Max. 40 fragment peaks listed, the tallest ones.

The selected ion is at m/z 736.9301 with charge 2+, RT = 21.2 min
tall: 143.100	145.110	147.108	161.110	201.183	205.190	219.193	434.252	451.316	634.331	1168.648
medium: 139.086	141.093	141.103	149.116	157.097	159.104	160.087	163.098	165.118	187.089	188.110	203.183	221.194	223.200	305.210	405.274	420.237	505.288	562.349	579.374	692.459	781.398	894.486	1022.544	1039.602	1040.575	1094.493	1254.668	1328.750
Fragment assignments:
y1 451.316
y2 579.374
y3 692.459
y6 1039.602
b1 434.252
b2 505.288
b3 634.331
b4 781.398
b5 894.486
b6 1022.544
y2-NH3 562.349
whole tag 305.210
Likeliest peptide: (+304.21)-EAEFLQK(+304.21) 99%
Modifications: an iTRAQ 8-plex tag on the N-terminus and an iTRAQ 8-plex tag on K7
Elemental formula: C53[13C]14H109N15[15N]2O19
Theoretical neutral mass: 1471.8496 Da
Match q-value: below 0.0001
Residues whose order the peaks leave open: none

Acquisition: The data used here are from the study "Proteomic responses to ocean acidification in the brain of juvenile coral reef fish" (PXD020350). Biological source: Acanthochromis polyacanthus. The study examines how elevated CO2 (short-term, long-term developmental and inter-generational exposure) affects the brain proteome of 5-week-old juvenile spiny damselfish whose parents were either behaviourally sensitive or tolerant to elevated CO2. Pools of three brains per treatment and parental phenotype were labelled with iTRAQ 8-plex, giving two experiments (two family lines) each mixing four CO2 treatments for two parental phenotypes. Sample details: material: whole brain; time: juvenile, 5 weeks old; extract: protein, tryptic peptides, SCX fractionated; mixed channels: control and elevated CO2 (short-term, long-term, inter-generational) for sensitive and tolerant parental phenotypes. Proteolytic enzyme: trypsin. Run on Q Exactive HF.